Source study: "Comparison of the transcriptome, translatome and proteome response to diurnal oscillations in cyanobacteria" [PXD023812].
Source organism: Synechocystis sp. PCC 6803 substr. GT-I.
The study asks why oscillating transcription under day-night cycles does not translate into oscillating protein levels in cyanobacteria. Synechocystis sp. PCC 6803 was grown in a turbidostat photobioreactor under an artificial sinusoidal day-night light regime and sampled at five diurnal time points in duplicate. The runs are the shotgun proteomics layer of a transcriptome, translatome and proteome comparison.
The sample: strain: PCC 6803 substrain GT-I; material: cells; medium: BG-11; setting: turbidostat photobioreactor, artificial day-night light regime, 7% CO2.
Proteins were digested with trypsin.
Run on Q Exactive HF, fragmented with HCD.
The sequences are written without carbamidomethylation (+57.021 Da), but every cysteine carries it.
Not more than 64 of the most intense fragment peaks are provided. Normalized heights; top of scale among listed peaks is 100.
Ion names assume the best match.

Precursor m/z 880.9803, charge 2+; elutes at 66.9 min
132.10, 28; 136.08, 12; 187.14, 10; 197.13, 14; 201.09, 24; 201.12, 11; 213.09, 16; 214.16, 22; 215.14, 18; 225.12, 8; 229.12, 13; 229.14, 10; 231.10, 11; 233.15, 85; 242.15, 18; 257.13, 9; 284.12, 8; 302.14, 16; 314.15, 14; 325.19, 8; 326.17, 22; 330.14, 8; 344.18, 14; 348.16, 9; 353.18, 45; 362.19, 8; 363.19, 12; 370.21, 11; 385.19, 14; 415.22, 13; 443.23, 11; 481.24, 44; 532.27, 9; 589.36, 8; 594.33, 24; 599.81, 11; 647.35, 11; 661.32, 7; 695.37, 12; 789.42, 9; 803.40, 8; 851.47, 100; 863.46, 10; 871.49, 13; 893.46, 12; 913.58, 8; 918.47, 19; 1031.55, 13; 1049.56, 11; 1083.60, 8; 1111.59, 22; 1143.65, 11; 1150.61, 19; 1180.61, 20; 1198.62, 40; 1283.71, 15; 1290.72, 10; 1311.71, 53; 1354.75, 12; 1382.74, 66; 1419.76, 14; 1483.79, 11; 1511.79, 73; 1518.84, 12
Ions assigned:
132.10 → y1
233.15 → y2
362.19 → y3
893.46 → y8
1049.56 → y9
1150.61 → y10
242.15 → b2
370.21 → b3
215.14 → y2-H2O
344.18 → y3-H2O
415.22 → y4-H2O
1031.55 → y9-H2O
225.12 → b2-NH3
353.18 → b3-NH3
481.24 → b4-NH3
594.33 → b5-NH3
695.37 → b6-NH3
851.47 → b7-NH3
1111.59 → b9-NH3
1198.62 → b10-NH3
599.81 → b10-NH3++
1311.71 → b11-NH3
1382.74 → b12-NH3
1511.79 → b13-NH3
214.16 → a2
201.09 → AE internal
201.12 → SL internal
213.09 → ET-H2O internal
231.10 → ET internal
257.13 → QQ internal
284.12 → AET-H2O internal
302.14 → AET internal
330.14 → PYS-H2O internal
348.16 → PYS internal
661.32 → PYSLAE internal
136.08 → immonium Y
Leading candidate: QLQQLTRPYSLAETL
Probability correct: 99%
Alternative assignments: none in contention
Monoisotopic mass: 1759.9468 Da
Precursor mass error: -0.5 ppm
Explained intensity: 73%
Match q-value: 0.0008
Protein: Bifunctional arginine dihydrolase/ornithine cyclodeaminase ArgZ (argZ, P74535)
Species: Synechocystis sp.